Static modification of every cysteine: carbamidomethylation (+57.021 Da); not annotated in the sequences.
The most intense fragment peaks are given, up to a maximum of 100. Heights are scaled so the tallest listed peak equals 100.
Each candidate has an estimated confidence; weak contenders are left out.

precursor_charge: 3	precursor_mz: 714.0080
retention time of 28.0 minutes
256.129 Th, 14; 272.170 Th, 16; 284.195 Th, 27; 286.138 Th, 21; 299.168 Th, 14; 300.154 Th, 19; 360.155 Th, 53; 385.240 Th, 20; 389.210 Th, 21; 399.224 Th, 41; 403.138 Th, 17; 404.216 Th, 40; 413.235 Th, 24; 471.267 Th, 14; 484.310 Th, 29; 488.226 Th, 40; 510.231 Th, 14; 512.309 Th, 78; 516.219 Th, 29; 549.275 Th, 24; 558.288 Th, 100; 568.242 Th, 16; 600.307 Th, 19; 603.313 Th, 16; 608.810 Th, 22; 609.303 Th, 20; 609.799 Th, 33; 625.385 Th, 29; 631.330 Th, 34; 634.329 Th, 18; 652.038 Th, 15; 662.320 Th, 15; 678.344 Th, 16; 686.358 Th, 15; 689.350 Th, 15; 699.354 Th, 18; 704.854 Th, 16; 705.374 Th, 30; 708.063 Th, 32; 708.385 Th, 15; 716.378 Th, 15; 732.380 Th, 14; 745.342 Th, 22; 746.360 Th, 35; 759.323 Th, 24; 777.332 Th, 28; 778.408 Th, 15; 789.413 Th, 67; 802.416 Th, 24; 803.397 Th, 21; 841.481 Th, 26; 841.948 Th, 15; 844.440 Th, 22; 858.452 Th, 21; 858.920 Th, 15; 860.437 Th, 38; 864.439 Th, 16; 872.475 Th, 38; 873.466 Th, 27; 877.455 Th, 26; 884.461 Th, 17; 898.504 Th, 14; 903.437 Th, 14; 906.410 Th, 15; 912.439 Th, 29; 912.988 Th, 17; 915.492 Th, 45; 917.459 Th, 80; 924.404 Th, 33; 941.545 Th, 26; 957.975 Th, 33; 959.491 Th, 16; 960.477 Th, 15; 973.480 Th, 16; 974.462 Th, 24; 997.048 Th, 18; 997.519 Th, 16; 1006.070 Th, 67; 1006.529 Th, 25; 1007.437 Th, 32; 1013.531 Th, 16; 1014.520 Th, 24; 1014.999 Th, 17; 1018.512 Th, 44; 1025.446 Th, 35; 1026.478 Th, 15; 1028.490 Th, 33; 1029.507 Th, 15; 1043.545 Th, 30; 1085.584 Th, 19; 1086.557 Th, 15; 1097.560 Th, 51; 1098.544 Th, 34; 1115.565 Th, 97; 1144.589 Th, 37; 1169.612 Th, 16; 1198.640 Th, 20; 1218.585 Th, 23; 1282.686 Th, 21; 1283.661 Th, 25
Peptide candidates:
1) AGGCGIGGFFTPTGAGTQVAEGK - 99%
Mods: only the fixed ones | Elemental formula: C92H142N26O31S | Calculated mass: 2139.0055 Da | Precursor mass error: -1.6 ppm | Share of listed intensity explained: 36% | Cleavages seen: 12 of 22 | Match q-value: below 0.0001 | Species: Myxococcus xanthus
Ion assignments: 256.129 (internal PTG), 299.168 (internal QVA), 300.154 (internal TPT), 403.138 (b5), 404.216 (y4), 488.226 (a6), 516.219 (b6), 549.275 (y12-H2O++), 558.288 (y12++), 600.307 (y13-NH3++), 608.810 (y13++), 631.330 (y6), 732.380 (y7), 759.323 (b9-H2O), 777.332 (b9), 789.413 (y8), 860.437 (y9), 906.410 (b10-H2O), 917.459 (y10), 924.404 (b10), 1007.437 (b11-H2O), 1018.512 (y11), 1025.446 (b11), 1026.478 (y22-NH3++), 1097.560 (y12-H2O), 1098.544 (y12-NH3), 1115.565 (y12)

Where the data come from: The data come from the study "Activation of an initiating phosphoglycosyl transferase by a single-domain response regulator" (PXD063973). The sample was taken from Myxococcus xanthus DK 1622. Sample conditions: strain: DK1622 background; material: cells. The peptides result from digestion with trypsin. Note that the data were acquired on Orbitrap Exploris 480 with HCD fragmentation.